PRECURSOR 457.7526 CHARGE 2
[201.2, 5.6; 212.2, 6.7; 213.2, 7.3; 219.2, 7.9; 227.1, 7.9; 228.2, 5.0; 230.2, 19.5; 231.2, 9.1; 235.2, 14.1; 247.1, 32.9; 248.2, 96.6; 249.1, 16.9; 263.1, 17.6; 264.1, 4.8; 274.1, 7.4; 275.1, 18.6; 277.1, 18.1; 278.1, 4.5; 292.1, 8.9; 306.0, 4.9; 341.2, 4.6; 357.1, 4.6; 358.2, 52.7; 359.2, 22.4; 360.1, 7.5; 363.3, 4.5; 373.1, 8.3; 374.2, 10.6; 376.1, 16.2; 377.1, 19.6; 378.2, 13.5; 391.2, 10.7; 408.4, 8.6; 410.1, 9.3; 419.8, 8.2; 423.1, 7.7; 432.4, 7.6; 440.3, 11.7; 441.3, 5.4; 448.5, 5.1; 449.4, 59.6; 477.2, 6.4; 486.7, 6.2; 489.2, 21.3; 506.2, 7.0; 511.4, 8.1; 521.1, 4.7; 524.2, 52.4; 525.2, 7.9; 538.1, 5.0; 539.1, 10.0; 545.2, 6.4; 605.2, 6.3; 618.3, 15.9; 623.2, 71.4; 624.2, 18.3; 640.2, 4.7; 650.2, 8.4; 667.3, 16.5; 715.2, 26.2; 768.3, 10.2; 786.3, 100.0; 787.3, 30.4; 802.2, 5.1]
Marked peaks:
248.2	y2 +TK
377.1	y3 +E
524.2	y4 +F
623.2	y5 +V
786.3	y6 +Y
292.1	b2 +KY
391.2	b3 +V
538.1	b4 +F
667.3	b5 +E
768.3	b6 +T
506.2	y4-H2O
605.2	y5-H2O
274.1	b2-H2O
275.1	b2-NH3
373.1	b3-H2O
374.2	b3-NH3
521.1	b4-NH3
650.2	b5-NH3
363.3	a3
525.2	y4 iso1
624.2	y5 iso1
787.3	y6 iso1
Best hit: KYVFETK
Confidence in the match: confident
Next best: n/a
Mods: none | Formula: C44H67N9O12 | Mass error: -0.3 ppm | Explained intensity: 49% | Protein's organism: Bacillus subtilis | Observed mass: 913.491 Da

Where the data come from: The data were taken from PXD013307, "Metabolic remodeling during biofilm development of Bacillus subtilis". The sample derives from Bacillus subtilis subsp. subtilis NCIB 3610 = ATCC 6051 = DSM 10. Recorded for this sample: strain: NCIB 3610; material: pellicle biofilm cells; time: 32 h. The protease here was trypsin. Fragment ions were generated by HCD. The fragment scans are low resolution (about ±0.5 m/z).